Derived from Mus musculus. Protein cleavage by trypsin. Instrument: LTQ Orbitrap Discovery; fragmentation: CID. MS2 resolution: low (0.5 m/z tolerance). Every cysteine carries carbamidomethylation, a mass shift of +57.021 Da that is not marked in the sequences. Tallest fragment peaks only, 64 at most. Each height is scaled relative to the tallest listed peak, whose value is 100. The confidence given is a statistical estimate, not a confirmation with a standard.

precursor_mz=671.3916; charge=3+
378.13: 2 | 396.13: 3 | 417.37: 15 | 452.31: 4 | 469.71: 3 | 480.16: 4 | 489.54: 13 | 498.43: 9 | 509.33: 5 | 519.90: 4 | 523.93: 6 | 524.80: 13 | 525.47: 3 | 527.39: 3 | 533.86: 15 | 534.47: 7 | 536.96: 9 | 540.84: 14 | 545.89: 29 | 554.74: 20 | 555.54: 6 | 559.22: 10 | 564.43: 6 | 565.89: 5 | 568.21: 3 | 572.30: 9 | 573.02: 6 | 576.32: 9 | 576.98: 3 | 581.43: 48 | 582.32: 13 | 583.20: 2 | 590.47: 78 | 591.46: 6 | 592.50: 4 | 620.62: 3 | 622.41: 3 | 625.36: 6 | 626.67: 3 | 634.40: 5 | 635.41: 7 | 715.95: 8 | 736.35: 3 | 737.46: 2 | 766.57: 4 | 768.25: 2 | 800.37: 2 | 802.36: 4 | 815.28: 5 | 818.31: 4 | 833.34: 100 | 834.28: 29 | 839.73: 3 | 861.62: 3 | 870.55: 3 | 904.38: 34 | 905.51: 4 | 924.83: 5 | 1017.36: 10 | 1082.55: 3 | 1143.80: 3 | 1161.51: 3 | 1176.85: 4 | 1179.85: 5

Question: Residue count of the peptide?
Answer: Peptide length = 21 residues.

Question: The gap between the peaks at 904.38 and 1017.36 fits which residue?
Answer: The match is leucine or isoleucine (L/I): gap 112.98, residue mass 113.08.

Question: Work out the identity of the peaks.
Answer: y_9 at 833.34; b_12^2+ at 590.47; b_12-H2O^2+ at 581.43; y_10 at 904.38; y_9 M+1 at 834.28; b_11-H2O^2+ or b_17^3+ at 545.89; b_11^2+ at 554.74; y_9^2+ at 417.37; y_11 at 1017.36; b_10^2+ at 498.43; y_16^2+ or b_15-H2O^2+ at 715.95; y_11^2+ at 509.33; y_10 M+1 at 905.51; b_18^2+ at 861.62; y_4 at 378.13

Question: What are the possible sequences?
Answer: IRAKIPGTGTLAPTASVSGSK [99%]

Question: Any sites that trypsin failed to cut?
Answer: 2 left uncut: after R2 and K4.

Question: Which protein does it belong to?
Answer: Reticulon-2 (Rtn2, O70622), residues 447 to 467.

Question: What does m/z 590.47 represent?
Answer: The peak at m/z 590.47 is b_12^2+: the first 12 residues (IRAKIPGTGTLA), charge 2+.

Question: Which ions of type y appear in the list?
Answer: y4, y9, y10 and y11.